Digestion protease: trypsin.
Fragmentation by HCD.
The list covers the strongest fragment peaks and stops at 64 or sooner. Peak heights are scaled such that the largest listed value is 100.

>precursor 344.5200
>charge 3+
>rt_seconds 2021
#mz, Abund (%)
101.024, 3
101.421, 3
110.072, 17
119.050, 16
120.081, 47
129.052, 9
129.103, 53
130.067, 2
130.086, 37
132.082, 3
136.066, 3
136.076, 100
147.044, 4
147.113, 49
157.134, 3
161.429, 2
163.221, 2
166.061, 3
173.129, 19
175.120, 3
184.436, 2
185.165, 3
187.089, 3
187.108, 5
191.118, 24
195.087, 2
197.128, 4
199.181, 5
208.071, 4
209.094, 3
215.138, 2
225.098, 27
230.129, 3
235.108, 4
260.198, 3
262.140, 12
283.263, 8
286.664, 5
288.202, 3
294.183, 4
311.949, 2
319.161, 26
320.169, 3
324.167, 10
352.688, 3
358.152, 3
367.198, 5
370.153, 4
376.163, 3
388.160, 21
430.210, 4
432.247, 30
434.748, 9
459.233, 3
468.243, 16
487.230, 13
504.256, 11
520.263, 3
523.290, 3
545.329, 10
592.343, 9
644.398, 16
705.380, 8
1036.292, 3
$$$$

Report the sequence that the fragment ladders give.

The precursor sits at m/z 344.5200 with charge 3+, so the neutral mass is 1030.538 Da.

Stepping through the y ions from the C-terminus, beginning from water plus a proton (19.018):
y1 147.113: +128.095 = K
y2 262.140: +115.027 = D
y3 319.161: +57.021 = G
y4 432.247: +113.086 = L/I
y5 545.329: +113.082 = L/I
y6 644.398: +99.069 = V
MH+ exceeds the last y ion by 387.15, corresponding to a gap that this step does not resolve

Series: b; read from: N-terminus; start: a proton (1.007):
b? 388.160: +387.153 = a gap that this step does not resolve
b? 487.230: +99.070 = V

The steps fix <387.153>VLLGDK, where a mass stands for residues that they leave open. L = Leu or Ile.

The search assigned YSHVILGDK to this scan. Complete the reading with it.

387.153 Da is YSH, whose residues add up to 387.154.
The peptide's calculated mass is 1030.545 Da.

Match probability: 90%
Fragment matches: 110.072 imm(H); 129.103 y1-H2O; 130.086 y1-NH3; 136.076 imm(Y); 147.113 y1; 225.098 SH internal; 262.140 y2; 319.161 y3; 324.167 SHV internal; 370.153 b3-H2O; 388.160 b3; 432.247 y4; 434.748 y8++; 459.233 a4; 487.230 b4; 545.329 y5; 644.398 y6